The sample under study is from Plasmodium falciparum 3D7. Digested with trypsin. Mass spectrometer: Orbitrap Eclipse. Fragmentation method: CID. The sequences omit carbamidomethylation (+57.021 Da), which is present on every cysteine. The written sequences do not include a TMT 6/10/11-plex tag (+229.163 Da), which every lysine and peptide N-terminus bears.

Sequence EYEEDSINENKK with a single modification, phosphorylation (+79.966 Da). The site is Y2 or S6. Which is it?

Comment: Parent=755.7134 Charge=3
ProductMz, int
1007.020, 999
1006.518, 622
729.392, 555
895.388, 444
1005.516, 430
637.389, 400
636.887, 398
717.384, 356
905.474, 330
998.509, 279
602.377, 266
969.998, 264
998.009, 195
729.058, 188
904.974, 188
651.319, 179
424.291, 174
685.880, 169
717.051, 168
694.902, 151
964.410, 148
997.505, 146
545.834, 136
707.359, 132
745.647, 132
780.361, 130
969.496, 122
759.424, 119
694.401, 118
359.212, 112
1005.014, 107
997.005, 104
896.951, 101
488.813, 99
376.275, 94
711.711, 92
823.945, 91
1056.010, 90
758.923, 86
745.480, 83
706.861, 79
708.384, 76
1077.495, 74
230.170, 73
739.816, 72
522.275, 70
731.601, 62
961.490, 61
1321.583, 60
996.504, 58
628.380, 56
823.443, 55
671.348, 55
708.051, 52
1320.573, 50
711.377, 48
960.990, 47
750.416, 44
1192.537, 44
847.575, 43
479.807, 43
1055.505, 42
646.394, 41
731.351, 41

Site = S6; peptide = EYEEDS[+79.9663]INENKK. S6 accounts for b3 at 651.319, y7++ at 685.880 and b5 at 895.388, which Y2 cannot do.

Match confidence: very high, 99%
Assignments: 376.275 [y1], 847.575 [y3], 424.291 [y3++], 488.813 [y4++], 545.834 [y5++], 602.377 [y6++], 685.880 [y7++], 359.212 [b1], 522.275 [b2], 651.319 [b3], 780.361 [b4], 895.388 [b5], 479.807 [y4-H2O++], 636.887 [y7-H3PO4++], 694.401 [y8-H3PO4++], 758.923 [y9-H3PO4++], 823.443 [y10-H3PO4++], 904.974 [y11-H3PO4++], 964.410 [b6-H3PO4], 1077.495 [b7-H3PO4], 1320.573 [b9-H3PO4], 230.170 [intact tag], 637.389 [y7-H3PO4++ isotope], 694.902 [y8-H3PO4++ isotope], 759.424 [y9-H3PO4++ isotope], 823.945 [y10-H3PO4++ isotope], 905.474 [y11-H3PO4++ isotope], 1321.583 [b9-H3PO4 isotope]